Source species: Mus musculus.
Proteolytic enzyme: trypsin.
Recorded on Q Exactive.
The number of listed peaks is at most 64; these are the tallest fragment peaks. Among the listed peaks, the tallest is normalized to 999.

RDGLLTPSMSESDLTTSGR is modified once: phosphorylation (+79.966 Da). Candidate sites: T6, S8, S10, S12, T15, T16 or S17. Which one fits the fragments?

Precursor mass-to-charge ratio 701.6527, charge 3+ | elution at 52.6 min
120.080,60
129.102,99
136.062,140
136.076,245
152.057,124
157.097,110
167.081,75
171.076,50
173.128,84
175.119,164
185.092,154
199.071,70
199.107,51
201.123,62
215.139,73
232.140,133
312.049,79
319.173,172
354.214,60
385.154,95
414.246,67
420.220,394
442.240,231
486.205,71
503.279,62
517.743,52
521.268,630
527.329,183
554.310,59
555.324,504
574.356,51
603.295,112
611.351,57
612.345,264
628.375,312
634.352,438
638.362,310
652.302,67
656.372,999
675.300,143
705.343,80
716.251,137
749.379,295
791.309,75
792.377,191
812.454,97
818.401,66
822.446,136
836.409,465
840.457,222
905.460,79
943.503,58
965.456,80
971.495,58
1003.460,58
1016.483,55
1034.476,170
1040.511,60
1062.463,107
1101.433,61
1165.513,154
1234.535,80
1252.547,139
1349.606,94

The site is S10, that is, RDGLLTPSMS(ph)ESDLTTSGR. b8 at 840.457 and b9 at 971.495 can be explained by S10 but not by S8. y8 at 836.409 and y9 at 965.456 will fit S10 but will not fit S12. Ion(s) b6 at 656.372, b8 at 840.457 and b9 at 971.495: match for S10, no match for T6.

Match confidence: 99%
Fragment assignments: 157.097 [internal PS-CO], 167.081 [internal PS-H2O], 175.119 [y1], 185.092 [internal PS], 199.107 [internal TP], 215.139 [internal LT], 232.140 [y2], 319.173 [y3], 414.246 [a4], 420.220 [y4], 442.240 [b4], 517.743 [y10-H3PO4(2+)], 521.268 [y5], 527.329 [a5], 555.324 [b5], 628.375 [a6], 634.352 [y6], 638.362 [b6-H2O], 656.372 [b6], 675.300 [y13-H3PO4(2+)], 749.379 [y7], 818.401 [y8-H2O], 822.446 [b8-H2O], 836.409 [y8], 840.457 [b8], 943.503 [a9], 965.456 [y9], 971.495 [b9], 1034.476 [y10-H3PO4], 1040.511 [b10-H3PO4], 1165.513 [y11-H3PO4], 1252.547 [y12-H3PO4], 1349.606 [y13-H3PO4]